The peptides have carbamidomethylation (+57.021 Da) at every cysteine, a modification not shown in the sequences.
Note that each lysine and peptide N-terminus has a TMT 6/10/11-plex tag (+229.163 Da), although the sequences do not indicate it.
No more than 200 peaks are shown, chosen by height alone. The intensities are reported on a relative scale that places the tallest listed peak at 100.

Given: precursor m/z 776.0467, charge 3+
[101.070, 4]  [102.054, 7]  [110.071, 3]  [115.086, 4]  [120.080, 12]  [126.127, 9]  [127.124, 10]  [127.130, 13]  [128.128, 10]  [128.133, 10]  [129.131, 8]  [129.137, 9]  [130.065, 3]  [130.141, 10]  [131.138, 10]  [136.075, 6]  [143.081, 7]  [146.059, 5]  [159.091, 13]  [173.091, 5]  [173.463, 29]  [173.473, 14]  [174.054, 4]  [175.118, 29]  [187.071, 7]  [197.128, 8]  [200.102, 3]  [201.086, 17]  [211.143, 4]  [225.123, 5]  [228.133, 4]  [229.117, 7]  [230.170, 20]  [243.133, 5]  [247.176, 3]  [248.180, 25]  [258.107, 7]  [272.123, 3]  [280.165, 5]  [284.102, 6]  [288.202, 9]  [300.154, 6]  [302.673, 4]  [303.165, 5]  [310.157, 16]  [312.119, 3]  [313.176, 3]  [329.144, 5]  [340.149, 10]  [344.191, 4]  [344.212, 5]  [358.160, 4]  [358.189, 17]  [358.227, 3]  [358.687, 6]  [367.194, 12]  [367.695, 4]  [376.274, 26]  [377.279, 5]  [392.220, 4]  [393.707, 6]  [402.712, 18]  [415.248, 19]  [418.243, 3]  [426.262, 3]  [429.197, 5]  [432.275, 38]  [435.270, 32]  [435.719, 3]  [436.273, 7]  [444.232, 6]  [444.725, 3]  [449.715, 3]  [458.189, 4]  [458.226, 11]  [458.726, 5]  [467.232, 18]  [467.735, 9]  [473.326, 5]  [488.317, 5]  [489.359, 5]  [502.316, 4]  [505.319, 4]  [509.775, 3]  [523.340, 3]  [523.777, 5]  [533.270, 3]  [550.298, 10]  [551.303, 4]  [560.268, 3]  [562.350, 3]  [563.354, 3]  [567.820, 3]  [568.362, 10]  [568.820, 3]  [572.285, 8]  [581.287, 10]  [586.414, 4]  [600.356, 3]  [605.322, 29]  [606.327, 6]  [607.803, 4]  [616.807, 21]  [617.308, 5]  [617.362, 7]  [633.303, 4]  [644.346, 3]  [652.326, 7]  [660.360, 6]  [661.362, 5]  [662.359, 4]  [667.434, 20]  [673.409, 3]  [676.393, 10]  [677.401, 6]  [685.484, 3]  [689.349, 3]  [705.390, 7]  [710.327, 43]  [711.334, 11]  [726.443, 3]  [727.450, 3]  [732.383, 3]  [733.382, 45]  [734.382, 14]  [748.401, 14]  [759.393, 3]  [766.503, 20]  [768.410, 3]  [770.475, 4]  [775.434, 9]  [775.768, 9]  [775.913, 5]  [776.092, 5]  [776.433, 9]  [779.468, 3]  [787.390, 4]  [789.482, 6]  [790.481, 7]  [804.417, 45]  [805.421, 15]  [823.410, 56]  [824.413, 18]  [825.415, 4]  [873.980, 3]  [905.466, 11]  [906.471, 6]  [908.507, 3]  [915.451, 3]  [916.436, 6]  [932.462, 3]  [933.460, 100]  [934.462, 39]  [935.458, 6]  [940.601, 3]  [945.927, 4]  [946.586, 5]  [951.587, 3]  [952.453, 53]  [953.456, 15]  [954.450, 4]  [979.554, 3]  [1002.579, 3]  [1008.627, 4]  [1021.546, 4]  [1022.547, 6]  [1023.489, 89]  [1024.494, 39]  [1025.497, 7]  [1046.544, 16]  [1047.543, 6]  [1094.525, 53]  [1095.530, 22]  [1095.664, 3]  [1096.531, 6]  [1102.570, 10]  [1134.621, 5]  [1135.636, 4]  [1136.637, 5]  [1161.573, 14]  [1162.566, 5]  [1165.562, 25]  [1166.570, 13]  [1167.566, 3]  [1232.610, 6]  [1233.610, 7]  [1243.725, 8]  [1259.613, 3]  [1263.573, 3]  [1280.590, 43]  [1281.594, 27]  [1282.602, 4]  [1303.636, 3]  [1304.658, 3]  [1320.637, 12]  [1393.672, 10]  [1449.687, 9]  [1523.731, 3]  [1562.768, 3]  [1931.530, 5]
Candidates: {"NAW[+3.9949]QAEIDAAAELCDFLR": "90%"}
Molecular formula: C98[13C]4H157N26[15N]O33S
Monoisotopic mass: 2325.1262 Da
Mass error: -3.4 ppm
Share of listed intensity explained: 62%
Protein: L-glutamate gamma-semialdehyde dehydrogenase (CTHT_0060010, G0SEX2)
Residues: 137-154
Order not fixed by the main ion series: none
Peak assignments:
101.07 imm. Q
102.05 imm. E
115.09 internal AA-CO
120.08 imm. F
126.13 reporter ion
127.12 reporter ion
127.13 reporter ion
128.13 reporter ion
128.13 reporter ion
129.13 reporter ion
129.14 reporter ion
130.14 reporter ion
131.14 reporter ion
143.08 internal AA
159.09 imm. W
173.09 internal AE-CO
175.12 y1
187.07 internal DA
200.10 internal QA
201.09 internal AE
225.12 internal EI-H2O
229.12 internal ID
230.17 cleaved tag
243.13 internal EI
258.11 internal DAA
272.12 internal AAE
288.20 y2
300.15 internal IDA
329.14 internal QAE
340.15 internal EID-H2O
344.21 b1
358.16 internal EID
415.25 b2
418.24 y3-NH3
429.20 internal AEID
435.27 y3
436.27 y3 iso1
533.27 y4-NH3
550.30 y4
551.30 y4 iso1
605.32 b3
606.33 b3 iso1
705.39 a4
710.33 y5
711.33 y5 iso1
733.38 b4
734.38 b4 iso1
787.39 b5-NH3
804.42 b5
805.42 b5 iso1
823.41 y6
824.41 y6 iso1
825.42 y6 iso2
905.47 a6
906.47 a6 iso1
915.45 b6-H2O
916.44 b6-NH3
933.46 b6
934.46 b6 iso1
935.46 b6 iso2
952.45 y7
953.46 y7 iso1
1023.49 y8
1024.49 y8 iso1
1025.50 y8 iso2
1046.54 b7
1047.54 b7 iso1
1094.53 y9
1095.53 y9 iso1
1096.53 y9 iso2
1161.57 b8
1165.56 y10
1166.57 y10 iso1
1167.57 y10 iso2
1232.61 b9
1233.61 b9 iso1
1263.57 y11-NH3
1280.59 y11
1281.59 y11 iso1
1282.60 y11 iso2
1303.64 b10
1393.67 y12

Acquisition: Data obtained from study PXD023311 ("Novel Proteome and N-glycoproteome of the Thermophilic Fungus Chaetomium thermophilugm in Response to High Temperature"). Sampled organism(s): Thermochaetoides thermophila. Experimental condition: strain: CGMCC 3.17990; material: mycelium; medium: CCM medium; time: 3 days growth; temperature: 30, 50 and 55 °C mixed in one TMT set; fraction: 14. Peptides were produced with trypsin as the protease. Instrument: Q Exactive Plus (fragmentation by HCD).